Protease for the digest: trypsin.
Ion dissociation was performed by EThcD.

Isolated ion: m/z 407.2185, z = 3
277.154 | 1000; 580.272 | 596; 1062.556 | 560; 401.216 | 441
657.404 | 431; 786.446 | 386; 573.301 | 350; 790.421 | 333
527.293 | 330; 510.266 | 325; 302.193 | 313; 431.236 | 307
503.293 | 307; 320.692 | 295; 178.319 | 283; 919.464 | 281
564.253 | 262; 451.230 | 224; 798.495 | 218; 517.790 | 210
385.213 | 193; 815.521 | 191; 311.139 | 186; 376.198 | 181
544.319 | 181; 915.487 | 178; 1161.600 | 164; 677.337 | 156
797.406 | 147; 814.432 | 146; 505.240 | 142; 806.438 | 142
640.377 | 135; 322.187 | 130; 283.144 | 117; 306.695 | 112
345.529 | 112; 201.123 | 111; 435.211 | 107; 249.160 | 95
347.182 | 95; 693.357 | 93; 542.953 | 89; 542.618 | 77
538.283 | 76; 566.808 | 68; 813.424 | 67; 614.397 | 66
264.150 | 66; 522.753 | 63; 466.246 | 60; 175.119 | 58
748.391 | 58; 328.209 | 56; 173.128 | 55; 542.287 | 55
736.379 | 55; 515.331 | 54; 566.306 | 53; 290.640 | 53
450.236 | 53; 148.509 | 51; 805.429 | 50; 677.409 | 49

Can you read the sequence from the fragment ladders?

Precursor neutral mass is 1218.634 Da (m/z 407.2185, charge state 3+).

With water plus a proton (19.018) as the starting point, the y ladder from the C-terminus reads:
y1 175.119: +156.101 = R
y2 322.187: +147.068 = F
y3 451.230: +129.043 = E
y4 580.272: +129.042 = E
y5 693.357: +113.085 = L/I
y6 806.438: +113.081 = L/I
Interval from the last y ion to the full peptide (MH+): 413.20 = a stretch that the mass alone does not identify

b ladder, starting at 1.007 for a proton, read from the N-terminus:
b? 527.293: +526.286 = a stretch that the mass alone does not identify
b? 640.377: +113.084 = L/I

Result: {413.20}LLEEFR, incomplete where a mass is shown. Read L as L or I.

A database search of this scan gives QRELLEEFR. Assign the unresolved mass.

413.20: QRE, 413.202 by calculation
Total: 1218.636 Da calculated, 1218.634 Da from the precursor.

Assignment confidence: 99%
Fragment matches: 175.12 y1 | 322.19 y2 | 451.23 y3 | 580.27 y4 | 290.64 y4^2+ | 693.36 y5 | 347.18 y5^2+ | 806.44 y6 | 435.21 z3 | 564.25 z4 | 677.34 z5 | 790.42 z6 | 919.46 z7 | 538.28 z8^2+ | 527.29 b4 | 264.15 b4^2+ | 640.38 b5 | 320.69 b5^2+ | 385.21 b6^2+ | 302.19 c2 | 431.24 c3 | 544.32 c4 | 657.40 c5 | 786.45 c6 | 915.49 c7 | 1062.56 c8 | 510.27 b4-17 | 401.22 prec-18^3+